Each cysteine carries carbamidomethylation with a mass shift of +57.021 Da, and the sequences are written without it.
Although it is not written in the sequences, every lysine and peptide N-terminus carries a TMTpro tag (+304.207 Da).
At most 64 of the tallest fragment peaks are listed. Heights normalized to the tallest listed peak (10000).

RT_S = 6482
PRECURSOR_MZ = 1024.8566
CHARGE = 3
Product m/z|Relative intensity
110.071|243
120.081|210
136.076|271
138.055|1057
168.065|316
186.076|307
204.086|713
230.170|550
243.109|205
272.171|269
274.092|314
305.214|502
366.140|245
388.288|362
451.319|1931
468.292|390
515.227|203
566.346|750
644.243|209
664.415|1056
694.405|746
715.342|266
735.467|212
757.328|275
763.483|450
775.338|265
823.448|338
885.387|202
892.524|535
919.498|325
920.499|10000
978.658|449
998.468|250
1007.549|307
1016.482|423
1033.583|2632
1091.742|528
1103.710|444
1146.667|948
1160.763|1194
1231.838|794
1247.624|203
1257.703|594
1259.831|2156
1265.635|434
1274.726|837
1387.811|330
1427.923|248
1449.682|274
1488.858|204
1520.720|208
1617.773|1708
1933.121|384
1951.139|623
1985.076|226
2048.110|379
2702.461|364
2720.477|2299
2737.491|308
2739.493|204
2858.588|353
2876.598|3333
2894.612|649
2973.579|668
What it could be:
- LKQLS(ph)VPAS(ph)DEEDEVPVPVPR (prob. 0.99)
Elemental formula: C117[13C]14H218N28[15N]4O47P2
Calculated monoisotopic mass: 3071.5478 Da
Error: +0.0 ppm
Matched intensity: 22%
Bonds covered: 9 of 20
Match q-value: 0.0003
Protein: ATP-binding cassette sub-family F member 1 (Abcf1, Q6MG08)
Observed mass: 3071.548 Da
Labelled peaks: 272.171 y2, 305.214 intact tag, 468.292 y4, 664.415 y6, 763.483 y7, 892.524 y8, 978.658 b3, 1007.549 y9, 1091.742 b4, 1160.763 b5-H3PO4, 1247.624 y11-H2O, 1259.831 b6-H3PO4, 1265.635 y11, 1427.923 b8-H3PO4, 1449.682 y13-H3PO4, 1520.720 y14-H3PO4, 1617.773 y15-H3PO4

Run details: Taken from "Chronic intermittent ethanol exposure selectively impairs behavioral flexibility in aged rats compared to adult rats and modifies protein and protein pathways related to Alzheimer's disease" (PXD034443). Sample species: Rattus norvegicus. Recorded for this sample: material: hippocampus; time: young adult (8 weeks old at start); extract: phosphopeptide enrichment; tmt mix: ethanol gavage and water gavage rats; fraction: 3. The protease used was trypsin. The experiment used Q Exactive HF as its mass spectrometer.